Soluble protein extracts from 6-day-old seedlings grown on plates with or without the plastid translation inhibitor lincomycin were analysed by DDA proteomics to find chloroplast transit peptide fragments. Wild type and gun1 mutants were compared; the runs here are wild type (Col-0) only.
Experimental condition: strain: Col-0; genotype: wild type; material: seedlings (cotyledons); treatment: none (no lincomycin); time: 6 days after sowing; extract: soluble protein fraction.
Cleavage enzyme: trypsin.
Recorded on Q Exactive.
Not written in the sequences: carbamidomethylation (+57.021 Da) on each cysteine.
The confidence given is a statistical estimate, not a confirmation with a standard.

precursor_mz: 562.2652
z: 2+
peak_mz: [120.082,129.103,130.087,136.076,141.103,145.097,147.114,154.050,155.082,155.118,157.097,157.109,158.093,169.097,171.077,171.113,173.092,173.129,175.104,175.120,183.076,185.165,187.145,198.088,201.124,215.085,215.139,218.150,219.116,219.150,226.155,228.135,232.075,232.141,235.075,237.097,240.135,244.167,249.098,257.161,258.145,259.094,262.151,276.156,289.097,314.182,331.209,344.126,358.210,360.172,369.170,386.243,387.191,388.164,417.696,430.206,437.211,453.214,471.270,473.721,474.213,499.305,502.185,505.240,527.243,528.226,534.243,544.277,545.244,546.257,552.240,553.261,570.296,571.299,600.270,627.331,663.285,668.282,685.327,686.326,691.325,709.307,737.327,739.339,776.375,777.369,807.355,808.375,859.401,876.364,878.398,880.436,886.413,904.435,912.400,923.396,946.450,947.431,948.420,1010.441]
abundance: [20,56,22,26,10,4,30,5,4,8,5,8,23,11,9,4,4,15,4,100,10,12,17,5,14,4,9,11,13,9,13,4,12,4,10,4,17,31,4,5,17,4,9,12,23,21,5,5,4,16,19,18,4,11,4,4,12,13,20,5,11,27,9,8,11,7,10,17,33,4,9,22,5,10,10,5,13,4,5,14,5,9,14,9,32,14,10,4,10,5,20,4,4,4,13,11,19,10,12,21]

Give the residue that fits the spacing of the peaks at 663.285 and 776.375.
The gap equals 113.090 and corresponds to leucine or isoleucine (L/I), which has a residue mass of 113.084.

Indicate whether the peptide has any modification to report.
Yes, this peptide carries oxidation on M3.

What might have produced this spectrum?
ISM[Oxidation]LEEEEK (prob. 99%)

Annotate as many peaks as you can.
[(129.103, "y1-H2O+"), (130.087, "y1-NH3+"), (147.114, "y1+"), (173.129, "a2+"), (201.124, "b2+"), (258.145, "y2-H2O+"), (276.156, "y2+"), (387.191, "y3-H2O+"), (534.243, "y4+"), (553.261, "parent-H2O++"), (663.285, "y5+"), (776.375, "y6+"), (923.396, "y7+"), (1010.441, "y8+")]

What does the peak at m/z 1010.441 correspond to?
m/z 1010.441 represents y8+, namely the last 8 residues (SMLEEEEK), charge 1+.

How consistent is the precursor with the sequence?
We calculate m/z 562.2630, so the error is +3.9 ppm.